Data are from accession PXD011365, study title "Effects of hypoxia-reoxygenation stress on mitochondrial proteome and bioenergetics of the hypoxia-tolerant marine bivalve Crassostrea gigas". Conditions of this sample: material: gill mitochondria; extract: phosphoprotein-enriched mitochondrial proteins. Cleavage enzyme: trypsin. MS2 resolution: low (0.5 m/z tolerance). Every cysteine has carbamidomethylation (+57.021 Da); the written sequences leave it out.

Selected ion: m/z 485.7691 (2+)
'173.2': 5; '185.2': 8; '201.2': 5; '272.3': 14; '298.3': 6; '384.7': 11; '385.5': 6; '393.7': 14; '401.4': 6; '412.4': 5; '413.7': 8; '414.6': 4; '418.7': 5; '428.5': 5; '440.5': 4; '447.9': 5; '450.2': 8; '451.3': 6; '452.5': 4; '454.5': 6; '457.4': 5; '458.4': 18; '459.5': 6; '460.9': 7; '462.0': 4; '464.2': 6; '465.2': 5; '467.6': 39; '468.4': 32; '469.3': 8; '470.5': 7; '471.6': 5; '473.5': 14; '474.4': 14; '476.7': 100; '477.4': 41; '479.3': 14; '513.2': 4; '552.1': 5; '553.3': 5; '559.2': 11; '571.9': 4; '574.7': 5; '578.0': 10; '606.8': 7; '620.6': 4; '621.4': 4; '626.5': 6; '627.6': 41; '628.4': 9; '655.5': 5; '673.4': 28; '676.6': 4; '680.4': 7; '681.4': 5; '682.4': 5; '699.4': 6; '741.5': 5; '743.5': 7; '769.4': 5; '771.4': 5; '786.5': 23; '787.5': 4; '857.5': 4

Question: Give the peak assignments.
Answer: {"y2+ +PR": 272.3, "y3+ +E": 401.4, "y4+ +G": 458.4, "y5+ +T": 559.2, "y6+ +N": 673.4, "y7+ +I": 786.5, "y7++": 393.7, "y8+ +A": 857.5, "b2+ +IA": 185.2, "b3+ +I": 298.3, "b4+ +N": 412.4, "b7+ +TGE": 699.4, "y7-NH3+": 769.4, "y7-H2O++": 384.7, "b7-NH3+": 682.4, "p-H2O++": 476.7, "y4+ isotope": 459.5, "y7+ isotope": 787.5}

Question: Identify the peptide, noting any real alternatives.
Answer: IAINTGEPR
ID confidence: 0.99

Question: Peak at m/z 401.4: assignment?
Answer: For m/z 401.4, the assignment is y3+: the last 3 residues (EPR), charge 1+.

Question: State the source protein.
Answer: Choline dehydrogenase (A0A8W8JQG3), residues 474 to 482 (not unique: other genes encoding it, 5).

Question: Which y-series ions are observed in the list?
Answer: y2, y3, y4, y5, y6, y7 and y8.

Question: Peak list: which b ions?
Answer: b2, b3, b4 and b7.